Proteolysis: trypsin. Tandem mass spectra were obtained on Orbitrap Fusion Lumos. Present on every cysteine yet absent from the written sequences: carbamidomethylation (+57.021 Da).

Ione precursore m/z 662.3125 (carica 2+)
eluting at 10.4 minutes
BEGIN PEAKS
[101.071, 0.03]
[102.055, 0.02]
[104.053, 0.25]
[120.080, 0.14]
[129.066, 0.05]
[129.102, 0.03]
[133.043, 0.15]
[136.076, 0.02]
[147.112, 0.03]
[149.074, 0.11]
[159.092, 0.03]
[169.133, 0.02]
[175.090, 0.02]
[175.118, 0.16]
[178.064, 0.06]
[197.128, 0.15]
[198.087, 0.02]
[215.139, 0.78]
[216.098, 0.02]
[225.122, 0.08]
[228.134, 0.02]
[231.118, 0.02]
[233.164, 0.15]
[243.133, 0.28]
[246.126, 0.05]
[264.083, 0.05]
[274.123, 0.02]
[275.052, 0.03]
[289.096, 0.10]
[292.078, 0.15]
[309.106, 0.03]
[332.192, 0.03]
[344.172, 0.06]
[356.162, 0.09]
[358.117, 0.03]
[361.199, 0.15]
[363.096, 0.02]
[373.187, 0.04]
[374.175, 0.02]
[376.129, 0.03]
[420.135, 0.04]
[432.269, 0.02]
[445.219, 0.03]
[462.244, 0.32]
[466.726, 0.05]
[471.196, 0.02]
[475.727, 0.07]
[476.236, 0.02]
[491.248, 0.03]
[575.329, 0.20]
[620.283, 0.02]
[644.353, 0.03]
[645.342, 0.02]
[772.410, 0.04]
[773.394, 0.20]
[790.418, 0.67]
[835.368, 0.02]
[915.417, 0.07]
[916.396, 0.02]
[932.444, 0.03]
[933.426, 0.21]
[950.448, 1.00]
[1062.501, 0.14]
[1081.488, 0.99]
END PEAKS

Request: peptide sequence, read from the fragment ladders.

Charge 2+ and m/z 662.3125 put the neutral mass of the precursor at 1322.610 Da.

y-ion ladder, read starting at the C-terminus, from H2O plus a proton (19.018):
y1 175.118: +156.100 = R
y2 361.199: +186.081 = W
y3 462.244: +101.045 = T
y4 575.329: +113.085 = L/I
y6 790.418: +215.089 = a gap that fits N + T, or Q + S (order open)
y7 950.448: +160.030 = C(+57.02)
y8 1081.488: +131.040 = M
Final y -> MH+: 242.13 = a gap that fits E + L/I, or K + N (order open)

b series (read from the N-terminus; start 1.007, a proton):
b2 243.133: +242.126 = a gap that fits E + L/I, or K + N (order open)
b3 374.175: +131.042 = M

These steps get as far as <gap 242.126>MC<gap 215.089>LTWR, leaving the gaps open. I and L are not distinguished.

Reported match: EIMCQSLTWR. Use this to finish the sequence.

Gap 242.126 -> EI (242.127)
Gap 215.089 -> QS (215.091)
Calculated mass 1322.611 Da; observed 1322.610 Da.

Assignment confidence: 0.99
Explained peaks: 101.071 = imm(Q), 102.055 = a1, 104.053 = imm(M), 133.043 = imm(C(cam)), 159.092 = imm(W), 175.118 = y1, 198.087 = QS-H2O internal, 215.139 = a2, 216.098 = QS internal, 225.122 = b2-H2O, 243.133 = b2, 264.083 = MC-CO internal, 289.096 = CQ internal, 292.078 = MC internal, 344.172 = y2-NH3, 356.162 = b3-H2O, 358.117 = CQS-H2O internal, 361.199 = y2, 374.175 = b3, 376.129 = CQS internal, 420.135 = MCQ internal, 445.219 = y3-NH3, 462.244 = y3, 466.726 = y7-H2O++, 475.727 = y7++, 575.329 = y4, 644.353 = y5-H2O, 772.410 = y6-H2O, 773.394 = y6-NH3, 790.418 = y6, 932.444 = y7-H2O, 933.426 = y7-NH3, 950.448 = y7, 1081.488 = y8